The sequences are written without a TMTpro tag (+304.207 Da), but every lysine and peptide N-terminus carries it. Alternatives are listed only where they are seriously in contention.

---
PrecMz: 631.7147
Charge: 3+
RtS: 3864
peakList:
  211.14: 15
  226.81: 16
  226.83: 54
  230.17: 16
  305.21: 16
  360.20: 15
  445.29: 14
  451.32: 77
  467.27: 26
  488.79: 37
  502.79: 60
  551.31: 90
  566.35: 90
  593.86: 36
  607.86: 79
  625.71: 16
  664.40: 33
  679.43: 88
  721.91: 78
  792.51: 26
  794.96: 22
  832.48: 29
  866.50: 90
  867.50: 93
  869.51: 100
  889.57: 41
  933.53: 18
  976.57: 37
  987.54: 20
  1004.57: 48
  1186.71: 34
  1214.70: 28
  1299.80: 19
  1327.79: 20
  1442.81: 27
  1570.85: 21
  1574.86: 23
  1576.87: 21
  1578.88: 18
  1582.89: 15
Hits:
  ERELTAPILDK (near certain, 99%)
PTMs: only the fixed ones
Calculated monoisotopic mass: 1892.1228 Da
Error: -0.3 ppm
Intensity explained: 65%
Backbone bonds with an ion: 8 of 10
Species: Bdellovibrio bacteriovorus
Order taken from the database: E1-E3
Peak annotations: PI internal 211.14; tag ion 305.21; b3^2+ 360.20; y5^2+ 445.29; y1 451.32; b5^2+ 467.27; b6^2+ 502.79; b7^2+ 551.31; y2 566.35; b8^2+ 607.86; precursor-H2O^3+ 625.71; b9^2+ 664.40; y3 679.43; b10^2+ 721.91; y4 792.51; b4 832.48; y5 889.57; b5 933.53; a6 976.57; b6-NH3 987.54; b6 1004.57; a8 1186.71; b8 1214.70; a9 1299.80; b9 1327.79; b10 1442.81

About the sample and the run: Material from Bdellovibrio bacteriovorus HD100 was analysed. Recorded for this sample: strain: HD100 and K-12 MG1655; material: cell pellet; genotype: wild type; medium: Ca/HEPES buffer. Digest: trypsin. The data come from Orbitrap Fusion Lumos.